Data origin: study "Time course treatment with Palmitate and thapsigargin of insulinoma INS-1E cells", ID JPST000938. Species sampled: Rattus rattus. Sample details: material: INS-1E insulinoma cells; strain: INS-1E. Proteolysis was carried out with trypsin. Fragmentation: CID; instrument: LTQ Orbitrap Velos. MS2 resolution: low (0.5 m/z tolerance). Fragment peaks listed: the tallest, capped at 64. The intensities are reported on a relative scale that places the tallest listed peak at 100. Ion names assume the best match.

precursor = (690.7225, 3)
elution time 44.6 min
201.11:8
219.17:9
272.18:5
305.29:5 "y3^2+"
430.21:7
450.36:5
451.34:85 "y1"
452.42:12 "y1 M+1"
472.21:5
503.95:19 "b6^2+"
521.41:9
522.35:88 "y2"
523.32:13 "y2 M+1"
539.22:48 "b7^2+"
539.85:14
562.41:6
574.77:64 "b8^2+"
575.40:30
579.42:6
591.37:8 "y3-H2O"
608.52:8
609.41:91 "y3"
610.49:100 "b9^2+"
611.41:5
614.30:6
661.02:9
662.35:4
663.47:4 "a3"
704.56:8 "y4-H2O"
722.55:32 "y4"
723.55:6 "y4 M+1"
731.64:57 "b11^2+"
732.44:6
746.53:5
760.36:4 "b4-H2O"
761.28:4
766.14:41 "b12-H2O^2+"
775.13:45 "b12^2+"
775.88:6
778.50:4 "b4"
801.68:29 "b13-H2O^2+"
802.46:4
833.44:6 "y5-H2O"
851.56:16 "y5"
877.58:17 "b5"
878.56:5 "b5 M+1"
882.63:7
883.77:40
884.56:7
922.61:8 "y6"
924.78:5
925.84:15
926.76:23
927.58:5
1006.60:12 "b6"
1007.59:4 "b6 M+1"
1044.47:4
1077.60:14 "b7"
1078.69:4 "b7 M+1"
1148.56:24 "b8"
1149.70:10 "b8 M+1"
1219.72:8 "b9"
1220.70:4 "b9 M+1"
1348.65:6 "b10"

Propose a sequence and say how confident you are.
[Acetyl]-SEK[iTRAQ8plex]SVEAAAELSAK[iTRAQ8plex] 99%